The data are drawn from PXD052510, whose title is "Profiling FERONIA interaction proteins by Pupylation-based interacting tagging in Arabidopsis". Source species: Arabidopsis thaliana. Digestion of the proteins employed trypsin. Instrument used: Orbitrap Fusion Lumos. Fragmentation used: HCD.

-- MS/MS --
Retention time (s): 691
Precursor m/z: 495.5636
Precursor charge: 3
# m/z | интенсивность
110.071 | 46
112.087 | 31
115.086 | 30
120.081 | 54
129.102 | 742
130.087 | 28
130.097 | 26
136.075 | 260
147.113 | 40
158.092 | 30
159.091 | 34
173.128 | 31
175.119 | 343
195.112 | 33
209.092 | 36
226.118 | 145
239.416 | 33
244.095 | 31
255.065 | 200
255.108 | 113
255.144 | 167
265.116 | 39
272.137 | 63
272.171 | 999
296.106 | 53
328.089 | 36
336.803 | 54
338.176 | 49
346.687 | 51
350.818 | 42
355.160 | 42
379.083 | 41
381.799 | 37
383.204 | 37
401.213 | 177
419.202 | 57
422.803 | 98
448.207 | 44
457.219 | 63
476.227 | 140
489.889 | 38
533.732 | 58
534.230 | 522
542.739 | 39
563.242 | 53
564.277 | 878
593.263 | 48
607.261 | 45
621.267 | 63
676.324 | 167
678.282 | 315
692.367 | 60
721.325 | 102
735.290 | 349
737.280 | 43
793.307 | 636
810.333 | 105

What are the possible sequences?
DRFDSGDKYEPR [firm]

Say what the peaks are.
175.12 → y1
272.17 → y2
401.21 → y3
564.28 → y4
692.37 → y5
346.69 → y5 2+
476.23 → y8 2+
457.22 → y11 3+
272.14 → b2
419.20 → b3
534.23 → b4
621.27 → b5
678.28 → b6
793.31 → b7
542.74 → b9 2+
607.26 → b10 2+
158.09 → y1-NH3
255.14 → y2-NH3
383.20 → y3-H2O
338.18 → y5-NH3 2+
676.32 → y11-H2O 2+
255.11 → b2-NH3
533.73 → b9-H2O 2+
593.26 → a5
489.89 → parent-NH3 3+
112.09 → immonium R-NH3
120.08 → immonium F
136.08 → immonium Y